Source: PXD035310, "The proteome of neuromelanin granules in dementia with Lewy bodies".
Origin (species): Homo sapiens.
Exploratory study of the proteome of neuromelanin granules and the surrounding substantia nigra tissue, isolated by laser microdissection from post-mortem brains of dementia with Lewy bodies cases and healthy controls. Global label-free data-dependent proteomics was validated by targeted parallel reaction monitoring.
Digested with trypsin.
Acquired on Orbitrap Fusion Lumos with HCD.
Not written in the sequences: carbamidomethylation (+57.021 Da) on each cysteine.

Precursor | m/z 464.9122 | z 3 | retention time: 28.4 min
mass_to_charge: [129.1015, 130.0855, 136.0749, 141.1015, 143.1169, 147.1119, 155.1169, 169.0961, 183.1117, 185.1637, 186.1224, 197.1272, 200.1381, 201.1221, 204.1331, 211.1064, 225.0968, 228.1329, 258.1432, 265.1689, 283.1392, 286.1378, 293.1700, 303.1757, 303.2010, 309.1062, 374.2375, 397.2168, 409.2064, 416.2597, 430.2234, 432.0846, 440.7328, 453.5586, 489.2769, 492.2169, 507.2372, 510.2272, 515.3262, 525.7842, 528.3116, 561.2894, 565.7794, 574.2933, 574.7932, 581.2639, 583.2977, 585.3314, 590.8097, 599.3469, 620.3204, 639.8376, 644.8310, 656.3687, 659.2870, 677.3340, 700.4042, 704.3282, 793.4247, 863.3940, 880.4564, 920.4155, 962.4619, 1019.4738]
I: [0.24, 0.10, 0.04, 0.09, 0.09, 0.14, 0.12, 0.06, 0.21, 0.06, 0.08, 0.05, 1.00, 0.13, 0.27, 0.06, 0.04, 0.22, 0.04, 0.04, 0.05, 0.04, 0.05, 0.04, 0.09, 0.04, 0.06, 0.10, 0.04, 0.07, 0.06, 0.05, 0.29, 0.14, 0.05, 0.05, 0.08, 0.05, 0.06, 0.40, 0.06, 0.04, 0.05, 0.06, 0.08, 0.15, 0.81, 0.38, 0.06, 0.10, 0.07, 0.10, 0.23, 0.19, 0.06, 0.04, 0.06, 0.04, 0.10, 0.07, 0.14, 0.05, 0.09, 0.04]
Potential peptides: unassigned